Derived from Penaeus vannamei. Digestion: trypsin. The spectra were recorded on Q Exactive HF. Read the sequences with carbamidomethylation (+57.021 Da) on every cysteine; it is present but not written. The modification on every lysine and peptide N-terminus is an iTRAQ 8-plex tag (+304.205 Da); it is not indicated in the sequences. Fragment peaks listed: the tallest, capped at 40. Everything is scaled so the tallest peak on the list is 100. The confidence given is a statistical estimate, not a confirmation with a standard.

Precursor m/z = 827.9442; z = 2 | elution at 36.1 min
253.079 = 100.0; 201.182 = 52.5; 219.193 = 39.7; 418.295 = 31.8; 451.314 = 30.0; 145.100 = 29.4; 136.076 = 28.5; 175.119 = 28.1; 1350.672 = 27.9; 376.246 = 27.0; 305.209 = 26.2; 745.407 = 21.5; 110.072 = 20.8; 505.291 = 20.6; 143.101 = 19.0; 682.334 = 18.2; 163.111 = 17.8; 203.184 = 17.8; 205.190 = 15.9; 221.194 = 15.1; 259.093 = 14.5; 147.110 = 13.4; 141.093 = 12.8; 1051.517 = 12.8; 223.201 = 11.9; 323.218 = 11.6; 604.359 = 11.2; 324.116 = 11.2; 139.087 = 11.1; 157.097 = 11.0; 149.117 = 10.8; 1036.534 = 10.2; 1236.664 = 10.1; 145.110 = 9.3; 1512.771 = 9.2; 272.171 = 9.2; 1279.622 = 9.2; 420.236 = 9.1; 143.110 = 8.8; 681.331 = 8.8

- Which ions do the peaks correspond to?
  175.119: y(1)
681.331: y(5)
1051.517: y(8)
1279.622: y(10)
376.246: b(1)
505.291: b(2)
604.359: b(3)
136.076: Y immonium

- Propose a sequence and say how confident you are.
  AEVLQETNQYR, secure

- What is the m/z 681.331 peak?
  The signal at m/z 681.331 corresponds to y(5), namely the last 5 residues (TNQYR), charge 1+.

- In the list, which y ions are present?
  y1, y5, y8 and y10.